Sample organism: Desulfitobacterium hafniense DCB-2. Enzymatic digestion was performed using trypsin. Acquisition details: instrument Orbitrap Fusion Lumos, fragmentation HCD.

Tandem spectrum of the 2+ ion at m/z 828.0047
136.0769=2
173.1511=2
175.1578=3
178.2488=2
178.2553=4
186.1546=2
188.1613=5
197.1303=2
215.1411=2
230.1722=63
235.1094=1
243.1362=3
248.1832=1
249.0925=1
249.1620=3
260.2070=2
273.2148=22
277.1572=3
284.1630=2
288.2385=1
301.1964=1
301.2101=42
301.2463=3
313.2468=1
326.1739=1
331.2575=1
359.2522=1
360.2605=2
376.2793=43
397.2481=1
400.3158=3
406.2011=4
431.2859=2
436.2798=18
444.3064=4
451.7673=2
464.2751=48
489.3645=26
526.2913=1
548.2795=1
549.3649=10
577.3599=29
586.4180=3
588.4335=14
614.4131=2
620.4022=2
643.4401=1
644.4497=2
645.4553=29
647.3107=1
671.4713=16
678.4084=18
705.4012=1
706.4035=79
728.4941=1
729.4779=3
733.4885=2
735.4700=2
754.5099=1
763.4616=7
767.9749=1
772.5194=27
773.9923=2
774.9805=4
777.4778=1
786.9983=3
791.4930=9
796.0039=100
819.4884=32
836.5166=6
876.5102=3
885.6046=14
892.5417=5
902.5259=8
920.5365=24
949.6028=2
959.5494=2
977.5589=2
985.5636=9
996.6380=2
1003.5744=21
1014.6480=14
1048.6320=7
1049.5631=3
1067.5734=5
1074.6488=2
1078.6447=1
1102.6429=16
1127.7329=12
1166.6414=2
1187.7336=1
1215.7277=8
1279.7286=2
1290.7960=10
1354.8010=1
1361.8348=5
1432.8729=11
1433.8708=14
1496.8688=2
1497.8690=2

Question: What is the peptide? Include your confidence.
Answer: (+229.16)-AYLEITM(+15.99)VIK(+229.16) - almost certain

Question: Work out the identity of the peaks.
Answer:
* 796.0039 = parent-64^2+
* 706.4035 = b4
* 230.1722 = whole tag
* 464.2751 = b2
* 376.2793 = y1
* 301.2101 = b1
* 819.4884 = b5
* 577.3599 = b3
* 772.5194 = y5-64
* 489.3645 = y2
* 920.5365 = b6
* 273.2148 = a1
* 1003.5744 = b7-64
* 436.2798 = a2
* 678.4084 = a4
* 671.4713 = y4-64
* 1102.6429 = b8-64
* 885.6046 = y6-64
* 588.4335 = y3
* 1014.6480 = y7-64
* 1127.7329 = y8-64
* 549.3649 = a3
* 1290.7960 = y9-64
* 791.4930 = a5
* 1215.7277 = b9-64
* 902.5259 = b6-18
* 836.5166 = y5
* 1067.5734 = b7
* 892.5417 = a6
* 406.2011 = int(YLE)
* 1049.5631 = b7-18
* 277.1572 = int(YL)
* 249.1620 = int(YL-28)
* 243.1362 = int(LE)
* 215.1411 = int(IT)
* 1166.6414 = b8
* 136.0769 = imm Y
* 949.6028 = y6
* 735.4700 = y4
* 1279.7286 = b9
* 197.1303 = int(IT-18)
* 1078.6447 = y7
* 249.0925 = int(TM(+15.99))
* 1354.8010 = y9
* 359.2522 = y1-17